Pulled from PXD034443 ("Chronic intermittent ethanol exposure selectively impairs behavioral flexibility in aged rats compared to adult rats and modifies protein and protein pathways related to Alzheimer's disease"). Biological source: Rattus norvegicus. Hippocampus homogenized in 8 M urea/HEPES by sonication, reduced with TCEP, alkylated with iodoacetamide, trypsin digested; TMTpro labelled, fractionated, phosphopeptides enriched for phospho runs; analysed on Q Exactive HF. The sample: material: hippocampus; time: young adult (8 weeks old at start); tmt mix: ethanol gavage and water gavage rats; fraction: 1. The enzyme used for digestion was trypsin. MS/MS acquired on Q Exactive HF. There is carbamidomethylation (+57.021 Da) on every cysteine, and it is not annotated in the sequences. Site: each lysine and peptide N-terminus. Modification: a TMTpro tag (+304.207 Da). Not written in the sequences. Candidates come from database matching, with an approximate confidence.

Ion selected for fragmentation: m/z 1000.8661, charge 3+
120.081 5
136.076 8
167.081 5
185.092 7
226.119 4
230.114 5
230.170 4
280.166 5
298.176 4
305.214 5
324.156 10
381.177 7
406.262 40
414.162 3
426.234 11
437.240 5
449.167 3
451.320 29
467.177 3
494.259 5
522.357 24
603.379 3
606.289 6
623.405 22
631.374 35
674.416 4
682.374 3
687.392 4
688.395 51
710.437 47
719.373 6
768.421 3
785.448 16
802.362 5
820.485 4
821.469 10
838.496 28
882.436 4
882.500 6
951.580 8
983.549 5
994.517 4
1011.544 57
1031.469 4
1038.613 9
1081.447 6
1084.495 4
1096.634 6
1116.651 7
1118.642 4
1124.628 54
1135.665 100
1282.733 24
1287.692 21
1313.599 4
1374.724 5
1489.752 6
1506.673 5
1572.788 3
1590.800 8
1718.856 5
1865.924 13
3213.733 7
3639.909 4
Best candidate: TPQGPPEIYSDTQFPSLQSTAK [very strong, 99%]
Modifications: only the fixed ones
Monoisotopic mass: 2999.5737 Da
Share of listed intensity explained: 90%
Cleavages seen: 20 of 21
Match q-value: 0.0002
Neutral mass: 2999.576 Da
Order not fixed by the main ion series: P2-Q3
Identified fragments:
- y1, 451.320
- y2, 522.357
- y3, 623.405
- y4, 710.437
- y5, 838.496
- y6, 951.580
- y7, 1038.613
- y8, 1135.665
- y9, 1282.733
- b1, 406.262
- b3, 631.374
- b4, 688.395
- b5, 785.448
- b6, 882.500
- b7, 1011.544
- b8, 1124.628
- b9, 1287.692
- b10, 1374.724
- b11, 1489.752
- b12, 1590.800
- b13, 1718.856
- b14, 1865.924
- y5-H2O, 820.485
- y5-NH3, 821.469
- y8-NH3, 1118.642
- b5-NH3, 768.421
- b7-NH3, 994.517
- b12-H2O, 1572.788
- a3, 603.379
- a7, 983.549
- a8, 1096.634
- internal-PS-H2O, 167.081
- internal-PS, 185.092
- internal-PQ, 226.119
- internal-TQ, 230.114
- internal-PSL-H2O, 280.166
- internal-PSL, 298.176
- internal-PPE, 324.156
- internal-GPPE, 381.177
- internal-PSLQ, 426.234
- internal-PPEI, 437.240
- internal-YSDT, 467.177
- internal-PQGPPE, 606.289
- imm. F, 120.081
- imm. Y, 136.076
- whole tag, 305.214